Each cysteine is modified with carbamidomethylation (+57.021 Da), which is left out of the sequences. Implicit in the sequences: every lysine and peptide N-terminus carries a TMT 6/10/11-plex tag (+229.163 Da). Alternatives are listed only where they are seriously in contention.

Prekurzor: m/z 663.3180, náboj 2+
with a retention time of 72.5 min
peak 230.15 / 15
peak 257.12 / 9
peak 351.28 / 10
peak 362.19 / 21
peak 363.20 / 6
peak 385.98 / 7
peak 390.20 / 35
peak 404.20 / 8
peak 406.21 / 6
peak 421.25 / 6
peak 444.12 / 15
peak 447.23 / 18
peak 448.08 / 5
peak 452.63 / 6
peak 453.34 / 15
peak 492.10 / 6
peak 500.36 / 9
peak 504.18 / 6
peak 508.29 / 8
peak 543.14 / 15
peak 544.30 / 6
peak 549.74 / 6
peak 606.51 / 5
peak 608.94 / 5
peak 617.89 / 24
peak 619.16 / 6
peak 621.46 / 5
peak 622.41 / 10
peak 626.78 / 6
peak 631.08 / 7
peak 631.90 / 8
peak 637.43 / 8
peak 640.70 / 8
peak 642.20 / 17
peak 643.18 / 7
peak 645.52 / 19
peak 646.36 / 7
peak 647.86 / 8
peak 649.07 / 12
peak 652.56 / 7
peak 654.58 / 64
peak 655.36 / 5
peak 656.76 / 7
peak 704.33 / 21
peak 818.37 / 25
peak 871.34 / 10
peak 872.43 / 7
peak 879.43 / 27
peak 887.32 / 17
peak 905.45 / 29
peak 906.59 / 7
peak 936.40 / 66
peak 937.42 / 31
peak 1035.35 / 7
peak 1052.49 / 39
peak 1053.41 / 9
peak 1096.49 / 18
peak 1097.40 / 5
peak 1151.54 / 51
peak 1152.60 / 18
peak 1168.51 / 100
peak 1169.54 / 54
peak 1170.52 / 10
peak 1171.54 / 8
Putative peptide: CGPCNSFVR (confidence 99%)
Molecular formula: C52[13C]4H89N16[15N]O16S2 | Taxon: Homo sapiens | Measured neutral mass: 1324.621 Da | Order taken from the database: none
Interpreted peaks: y3+ (421.25) | y4+ (508.29) | y5+ (622.41) | y7+ (879.43) | y8+ (936.40) | b1+ (390.20) | b2+ (447.23) | b3+ (544.30) | b4+ (704.33) | b5+ (818.37) | b6+ (905.45) | b7+ (1052.49) | b8+ (1151.54) | y2-NH3+ (257.12) | y3-NH3+ (404.20) | b6-H2O+ (887.32) | b7-NH3+ (1035.35) | a1+ (362.19) | parent-H2O++ (654.58) | b2+ isotope (448.08) | b6+ isotope (906.59) | y8+ isotope (937.42) | b7+ isotope (1053.41) | b8+ isotope (1152.60)

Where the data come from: The sample under study is from Homo sapiens. The proteins had been digested by trypsin. Acquisition: CID on Orbitrap Fusion. Fragments were measured at unit resolution, so match them within 0.5 m/z.